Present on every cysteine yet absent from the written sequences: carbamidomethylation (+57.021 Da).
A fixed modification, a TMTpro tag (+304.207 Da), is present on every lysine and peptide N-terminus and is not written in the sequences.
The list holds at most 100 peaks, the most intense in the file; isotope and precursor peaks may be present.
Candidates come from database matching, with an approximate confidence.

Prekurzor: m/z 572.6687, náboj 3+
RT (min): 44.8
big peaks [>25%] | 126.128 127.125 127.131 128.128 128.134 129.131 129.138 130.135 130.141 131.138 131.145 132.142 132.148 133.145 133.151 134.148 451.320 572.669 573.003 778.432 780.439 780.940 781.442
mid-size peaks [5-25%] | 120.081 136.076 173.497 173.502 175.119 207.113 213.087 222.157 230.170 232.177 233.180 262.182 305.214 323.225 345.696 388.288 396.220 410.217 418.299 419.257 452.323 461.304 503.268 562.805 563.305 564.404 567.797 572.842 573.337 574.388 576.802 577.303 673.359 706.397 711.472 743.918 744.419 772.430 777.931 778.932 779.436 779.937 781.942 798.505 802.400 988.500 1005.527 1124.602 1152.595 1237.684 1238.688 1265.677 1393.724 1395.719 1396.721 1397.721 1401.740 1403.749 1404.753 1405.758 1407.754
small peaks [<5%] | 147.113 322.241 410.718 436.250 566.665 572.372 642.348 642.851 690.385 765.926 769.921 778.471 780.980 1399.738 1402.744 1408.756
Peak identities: 451.320 [y1]; 564.404 [y2]; 711.472 [y3]; 798.505 [y4]; 419.257 [b1]; 690.385 [b3]; 345.696 [b3++]; 410.217 [b4++]; 1005.527 [b6]; 503.268 [b6++]; 1152.595 [b7]; 576.802 [b7++]; 1265.677 [b8]; 673.359 [b3-NH3]; 802.400 [b4-NH3]; 988.500 [b6-NH3]; 567.797 [b7-H2O++]; 1124.602 [a7]; 1237.684 [a8]; 566.665 [prec-H2O+++]; 572.669 [prec+++]; 120.081 [imm F]; 305.214 [intact tag]; 126.128 [reporter ion]; 127.125 [reporter ion]; 127.131 [reporter ion]; 128.128 [reporter ion]; 128.134 [reporter ion]; 129.131 [reporter ion]; 129.138 [reporter ion]; 130.135 [reporter ion]; 130.141 [reporter ion]; 131.138 [reporter ion]; 131.145 [reporter ion]; 132.142 [reporter ion]; 132.148 [reporter ion]; 133.145 [reporter ion]; 133.151 [reporter ion]; 134.148 [reporter ion]; 410.718 [b4++ 13C]; 452.323 [y1 13C]; 573.003 [prec+++ 13C]; 573.337 [prec+++ 13C2]; 577.303 [b7++ 13C]; 1238.688 [a8 13C]
Top hit: NRDEVSFIK
Probability: 0.99
Modified residues: only the fixed ones
Molecular formula: C64[13C]14H128N16[15N]4O22
Theoretical neutral mass: 1714.9863 Da
Mass error: -1.2 ppm
Matched intensity: 76%
Residues whose order the peaks leave open: R2-D3

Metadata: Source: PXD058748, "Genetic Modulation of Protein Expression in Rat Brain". The material is from Rattus norvegicus. Brain proteomes of two parental rat strains and 29 HXB/BXH recombinant inbred strains were profiled by TMT-based proteomics to map genetic regulation of protein expression. Runs are fractions of pooled TMT-labelled samples, so individual strains are mixed within each run. Experimental condition: material: whole brain. Digestion: trypsin. MS/MS on Orbitrap Fusion, fragmentation by HCD.